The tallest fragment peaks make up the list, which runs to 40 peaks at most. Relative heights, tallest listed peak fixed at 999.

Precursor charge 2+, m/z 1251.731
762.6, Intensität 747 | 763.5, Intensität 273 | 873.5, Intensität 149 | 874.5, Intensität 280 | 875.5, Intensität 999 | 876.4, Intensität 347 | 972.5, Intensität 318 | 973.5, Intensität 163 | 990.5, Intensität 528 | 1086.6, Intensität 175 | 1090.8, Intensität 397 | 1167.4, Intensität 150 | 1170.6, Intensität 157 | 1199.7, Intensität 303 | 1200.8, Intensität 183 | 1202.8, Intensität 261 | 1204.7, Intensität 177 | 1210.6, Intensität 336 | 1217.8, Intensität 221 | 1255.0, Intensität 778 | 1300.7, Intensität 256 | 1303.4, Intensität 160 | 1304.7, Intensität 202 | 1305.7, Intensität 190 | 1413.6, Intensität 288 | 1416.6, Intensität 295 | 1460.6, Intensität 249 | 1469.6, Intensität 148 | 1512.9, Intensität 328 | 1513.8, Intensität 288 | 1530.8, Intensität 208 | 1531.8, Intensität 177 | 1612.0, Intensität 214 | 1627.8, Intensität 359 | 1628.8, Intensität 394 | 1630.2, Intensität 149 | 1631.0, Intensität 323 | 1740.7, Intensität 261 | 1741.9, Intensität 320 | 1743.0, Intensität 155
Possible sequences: {"(tmt)-VFSPNVVNLTLVDLPGMTK(tmt)": 0.99}
Source protein: Dynamin-1-like protein (Dnm1l, Q8K1M6) | Neutral mass: 2501.447 Da | Residues the ladder does not order: V1-V6, P15-K19
Ion assignments:
m/z 762.6: y5
m/z 875.5: y6
m/z 990.5: y7
m/z 1202.8: y9
m/z 1416.6: y11
m/z 1530.8: y12
m/z 873.5: b6
m/z 972.5: b7
m/z 1086.6: b8
m/z 1199.7: b9
m/z 1300.7: b10
m/z 1413.6: b11
m/z 1512.9: b12
m/z 1627.8: b13
m/z 1612.0: y13-H2O
m/z 763.5: y5 iso1
m/z 876.4: y6 iso1
m/z 1200.8: b9 iso1
m/z 1513.8: b12 iso1
m/z 1531.8: y12 iso1
m/z 1628.8: b13 iso1

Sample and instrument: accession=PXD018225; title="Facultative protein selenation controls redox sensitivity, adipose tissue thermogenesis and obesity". Sample origin: Mus musculus. Proteins were cut into peptides with trypsin. The mass spectrometer used was LTQ Orbitrap Velos, with CID as the fragmentation method. The fragment scans are low resolution (about ±0.5 m/z).